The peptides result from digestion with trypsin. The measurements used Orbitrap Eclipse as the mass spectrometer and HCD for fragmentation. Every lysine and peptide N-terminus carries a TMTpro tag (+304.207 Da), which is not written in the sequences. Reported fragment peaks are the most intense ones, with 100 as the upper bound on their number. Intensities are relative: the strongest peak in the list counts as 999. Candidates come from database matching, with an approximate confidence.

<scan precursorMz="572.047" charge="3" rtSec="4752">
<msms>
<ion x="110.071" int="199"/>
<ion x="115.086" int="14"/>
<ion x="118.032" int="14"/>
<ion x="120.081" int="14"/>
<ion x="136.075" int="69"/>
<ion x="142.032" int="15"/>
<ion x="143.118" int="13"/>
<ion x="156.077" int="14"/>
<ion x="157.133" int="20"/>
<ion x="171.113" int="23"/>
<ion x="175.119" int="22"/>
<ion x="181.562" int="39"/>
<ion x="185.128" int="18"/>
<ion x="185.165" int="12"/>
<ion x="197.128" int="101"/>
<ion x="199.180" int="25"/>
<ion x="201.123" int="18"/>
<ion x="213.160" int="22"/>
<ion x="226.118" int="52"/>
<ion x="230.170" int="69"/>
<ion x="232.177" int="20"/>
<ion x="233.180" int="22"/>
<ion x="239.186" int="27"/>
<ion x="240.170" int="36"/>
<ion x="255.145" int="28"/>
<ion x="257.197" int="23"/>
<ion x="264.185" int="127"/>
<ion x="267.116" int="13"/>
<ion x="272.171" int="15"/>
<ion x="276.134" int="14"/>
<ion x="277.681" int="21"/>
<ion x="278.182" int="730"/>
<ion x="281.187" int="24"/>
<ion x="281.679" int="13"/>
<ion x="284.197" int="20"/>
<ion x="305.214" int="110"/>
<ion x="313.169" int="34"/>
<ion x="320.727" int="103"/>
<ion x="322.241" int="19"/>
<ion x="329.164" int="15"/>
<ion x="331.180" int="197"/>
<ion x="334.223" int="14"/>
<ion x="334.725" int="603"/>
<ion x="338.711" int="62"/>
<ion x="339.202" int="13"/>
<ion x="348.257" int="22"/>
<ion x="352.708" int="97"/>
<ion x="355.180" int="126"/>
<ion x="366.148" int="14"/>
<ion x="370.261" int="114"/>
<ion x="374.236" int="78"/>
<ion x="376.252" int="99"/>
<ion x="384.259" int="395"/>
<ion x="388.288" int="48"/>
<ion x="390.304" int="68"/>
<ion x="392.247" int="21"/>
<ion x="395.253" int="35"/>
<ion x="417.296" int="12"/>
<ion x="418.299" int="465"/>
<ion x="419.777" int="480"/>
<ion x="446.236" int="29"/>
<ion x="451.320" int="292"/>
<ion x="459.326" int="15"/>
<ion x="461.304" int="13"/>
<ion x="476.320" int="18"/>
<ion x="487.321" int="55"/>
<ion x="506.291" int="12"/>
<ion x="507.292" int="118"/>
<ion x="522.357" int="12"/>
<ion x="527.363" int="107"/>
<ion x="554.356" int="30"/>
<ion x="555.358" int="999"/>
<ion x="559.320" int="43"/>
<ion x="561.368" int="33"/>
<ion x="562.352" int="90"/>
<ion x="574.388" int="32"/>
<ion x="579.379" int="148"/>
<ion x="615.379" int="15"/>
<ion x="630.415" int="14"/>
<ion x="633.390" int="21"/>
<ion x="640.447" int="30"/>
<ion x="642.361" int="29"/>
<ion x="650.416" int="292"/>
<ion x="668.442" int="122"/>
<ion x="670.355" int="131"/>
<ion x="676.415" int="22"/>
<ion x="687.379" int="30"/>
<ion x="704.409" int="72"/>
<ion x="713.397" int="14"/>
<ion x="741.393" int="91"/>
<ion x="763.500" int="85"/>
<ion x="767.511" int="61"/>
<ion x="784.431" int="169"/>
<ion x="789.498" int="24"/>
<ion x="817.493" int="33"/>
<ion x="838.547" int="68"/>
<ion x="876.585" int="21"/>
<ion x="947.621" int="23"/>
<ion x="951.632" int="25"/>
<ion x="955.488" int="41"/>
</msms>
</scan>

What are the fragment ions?
451.320: y1 +K
579.379: y2 +Q
650.416: y3 +A
763.500: y4 +I
876.585: y5 +L
947.621: y6 +A
418.299: b1 +L
555.358: b2 +H
278.182: b2²⁺
668.442: b3 +I
334.725: b3²⁺
767.511: b4 +V
384.259: b4²⁺
838.547: b5 +A
419.777: b5²⁺
951.632: b6 +L
476.320: b6²⁺
561.368: y2-H2O
562.352: y2-NH3
281.679: y2-NH3²⁺
633.390: y3-NH3
390.304: a1
527.363: a2
640.447: a3
143.118: internal VA-CO
157.133: internal AL-CO
171.113: internal VA
185.128: internal AL
185.165: internal IV-CO
213.160: internal IV
284.197: internal IVA
110.071: imm. H
305.214: whole tag

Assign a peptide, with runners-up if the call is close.
LHIVALIAQK (0.99)

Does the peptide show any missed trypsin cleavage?
Count: 0.

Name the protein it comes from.
Cytoskeleton-associated protein 5 (CKAP5, Q14008), residues 662 to 671.

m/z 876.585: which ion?
The peak at m/z 876.585 is y5: the last 5 residues (LIAQK), charge 1+.

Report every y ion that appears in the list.
y1, y2, y3, y4, y5 and y6.